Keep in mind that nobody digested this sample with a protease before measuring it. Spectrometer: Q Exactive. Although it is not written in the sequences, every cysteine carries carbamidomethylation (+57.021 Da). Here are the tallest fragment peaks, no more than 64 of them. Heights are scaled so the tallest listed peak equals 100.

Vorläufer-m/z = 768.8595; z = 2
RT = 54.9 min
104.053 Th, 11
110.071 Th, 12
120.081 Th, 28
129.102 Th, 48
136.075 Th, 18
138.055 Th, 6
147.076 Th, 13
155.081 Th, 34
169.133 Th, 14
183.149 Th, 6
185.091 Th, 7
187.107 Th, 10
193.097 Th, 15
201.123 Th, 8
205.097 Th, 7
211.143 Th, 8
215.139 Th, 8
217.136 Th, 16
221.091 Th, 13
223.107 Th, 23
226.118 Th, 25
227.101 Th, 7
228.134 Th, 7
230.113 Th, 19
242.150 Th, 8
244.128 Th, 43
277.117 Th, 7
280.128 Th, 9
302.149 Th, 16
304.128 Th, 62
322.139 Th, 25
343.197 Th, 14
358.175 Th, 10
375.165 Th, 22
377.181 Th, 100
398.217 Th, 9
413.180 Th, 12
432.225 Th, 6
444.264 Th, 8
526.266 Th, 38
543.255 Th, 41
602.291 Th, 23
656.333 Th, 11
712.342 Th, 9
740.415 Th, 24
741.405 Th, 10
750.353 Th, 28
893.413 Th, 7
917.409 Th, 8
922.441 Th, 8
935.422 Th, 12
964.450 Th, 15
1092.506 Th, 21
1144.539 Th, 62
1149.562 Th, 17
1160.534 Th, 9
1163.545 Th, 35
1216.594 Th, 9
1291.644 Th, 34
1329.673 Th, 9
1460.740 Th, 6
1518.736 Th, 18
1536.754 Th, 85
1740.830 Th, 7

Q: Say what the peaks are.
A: 223.107 [y2] | 280.128 [y3] | 377.181 [y4] | 602.291 [y6] | 1144.539 [y11] | 221.091 [b2] | 322.139 [b3] | 935.422 [b9] | 1160.534 [b11] | 205.097 [y2-18] | 304.128 [b3-18] | 375.165 [b4-18] | 917.409 [b9-18] | 193.097 [a2] | 302.149 [int. PGF] | 358.175 [int. PPY] | 543.255 [int. PPYGQ] | 120.081 [immonium F] | 136.075 [immonium Y]

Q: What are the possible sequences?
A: GYTAPPYGQPQPGFG
Chance of being right: 99%

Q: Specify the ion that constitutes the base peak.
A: The peak at m/z 377.181 comes from y4, that is, the last 4 residues (PGFG), charge 1+.

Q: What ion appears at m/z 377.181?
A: Ion y4 is the peak at m/z 377.181: the last 4 residues (PGFG), charge 1+.

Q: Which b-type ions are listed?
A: b2, b3, b9 and b11.

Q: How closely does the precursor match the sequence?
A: The m/z calculates to 768.8595, so the error is 0.0 ppm.